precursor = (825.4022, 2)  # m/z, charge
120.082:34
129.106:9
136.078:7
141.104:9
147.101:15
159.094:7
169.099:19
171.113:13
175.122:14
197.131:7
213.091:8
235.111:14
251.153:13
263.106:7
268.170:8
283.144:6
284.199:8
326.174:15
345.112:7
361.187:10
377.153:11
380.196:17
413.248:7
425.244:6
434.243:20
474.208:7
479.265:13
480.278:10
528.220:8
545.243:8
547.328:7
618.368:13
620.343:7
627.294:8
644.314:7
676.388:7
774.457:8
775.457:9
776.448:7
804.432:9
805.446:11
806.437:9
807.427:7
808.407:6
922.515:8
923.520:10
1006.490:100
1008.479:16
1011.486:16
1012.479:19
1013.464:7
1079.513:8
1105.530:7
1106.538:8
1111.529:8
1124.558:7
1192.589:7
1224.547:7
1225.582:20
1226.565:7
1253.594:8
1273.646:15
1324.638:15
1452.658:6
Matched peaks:
m/z 120.082: F immonium
m/z 175.122: y1
m/z 235.111: a2
m/z 263.106: b2
m/z 268.170: int PAV
m/z 283.144: int NPA
m/z 377.153: b3
m/z 474.208: b4
m/z 528.220: b5-NH3
m/z 545.243: b5
m/z 627.294: b6-NH3
m/z 644.314: b6
m/z 1006.490: y8
m/z 1273.646: y11
Ranking: {"DFNPAVPLAENFC(+57.02)R": "leaning"}

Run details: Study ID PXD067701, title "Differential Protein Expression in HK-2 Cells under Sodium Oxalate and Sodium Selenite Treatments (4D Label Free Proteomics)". Source species: Homo sapiens. The sample: strain: HK-2; material: cells; treatment: sodium oxalate. Digestion enzyme: trypsin. Setup: Q Exactive, HCD.